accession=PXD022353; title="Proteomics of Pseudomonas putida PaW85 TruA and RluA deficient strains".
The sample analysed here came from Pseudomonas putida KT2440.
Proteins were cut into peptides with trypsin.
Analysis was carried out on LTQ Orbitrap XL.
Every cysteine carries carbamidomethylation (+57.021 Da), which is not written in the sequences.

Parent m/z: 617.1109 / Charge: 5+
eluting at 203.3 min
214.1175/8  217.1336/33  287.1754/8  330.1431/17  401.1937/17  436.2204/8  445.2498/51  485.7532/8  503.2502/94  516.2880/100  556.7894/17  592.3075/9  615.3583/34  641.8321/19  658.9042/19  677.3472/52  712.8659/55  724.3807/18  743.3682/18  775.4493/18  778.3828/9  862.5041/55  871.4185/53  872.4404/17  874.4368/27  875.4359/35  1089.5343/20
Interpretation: QRVETEQVAAAVNQM[Oxidation]AATSQEVANHVQR (0.90)
PTMs: oxidation on M15; Molecular formula: C125H209N43O46S; Error: +4.0 ppm; Cleavages seen: 7 of 27; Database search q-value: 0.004; Organism: Pseudomonas putida; Precursor neutral mass: 3080.518 Da; Residues the ladder does not order: Q1-E6, N13-V22, A23-R28
Peak labels:
| m/z | ion |
|---|---|
| 436.2204 | b7 2+ |
| 485.7532 | b8 2+ |
| 556.7894 | b10 2+ |
| 592.3075 | b11 2+ |
| 641.8321 | b12 2+ |
| 724.3807 | y6 |
| 743.3682 | b6 |
| 871.4185 | b7 |